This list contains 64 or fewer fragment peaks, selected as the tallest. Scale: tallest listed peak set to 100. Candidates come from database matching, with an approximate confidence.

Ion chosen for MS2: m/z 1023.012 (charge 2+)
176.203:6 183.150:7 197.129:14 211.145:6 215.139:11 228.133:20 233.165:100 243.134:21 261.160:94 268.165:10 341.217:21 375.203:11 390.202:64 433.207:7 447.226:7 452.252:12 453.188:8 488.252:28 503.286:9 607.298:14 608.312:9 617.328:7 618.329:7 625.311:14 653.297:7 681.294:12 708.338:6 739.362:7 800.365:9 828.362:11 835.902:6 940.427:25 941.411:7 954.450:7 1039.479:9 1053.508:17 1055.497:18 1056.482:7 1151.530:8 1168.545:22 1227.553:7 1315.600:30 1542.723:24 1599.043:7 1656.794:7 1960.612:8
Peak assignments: internal PL-CO (183.15), internal PL (211.15), internal LE-CO (215.14), internal GK(+42.01) (228.13), a2 (233.17), internal LE (243.13), b2 (261.16), internal PLG (268.17), internal IGK(+42.01) (341.22), internal GK(+42.01)F (375.20), b3 (390.20), internal K(+42.01)FD (433.21), y5 (488.25), b4 (503.29), y6 (625.31), y7 (739.36), y9 (940.43), y10 (1053.51), y11-NH3 (1151.53), y11 (1168.55), y12 (1315.60), y14 (1542.72)
Suggested sequence: FLEIGK(+42.01)FDLSNNHPLGMA 0.99
Mods: acetylation on K6
Molecular formula: C93H141N23O27S
Monoisotopic mass: 2044.0088 Da
Bond coverage: 10 of 17
Protein: Fatty acid synthase (Fasn, P19096)
Measured neutral mass: 2044.009 Da
Residues the ladder does not order: F1-L2, G5-K6, S10-N11, P14-A18

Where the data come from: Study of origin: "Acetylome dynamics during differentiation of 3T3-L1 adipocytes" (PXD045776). In terms of species, the sample is from Mus musculus. Experimental condition: strain: 3T3-L1; material: differentiating adipocyte cells; extract: acetyl-lysine peptide immunoaffinity enrichment. The protease here was trypsin. Note that the instrument was Q Exactive HF.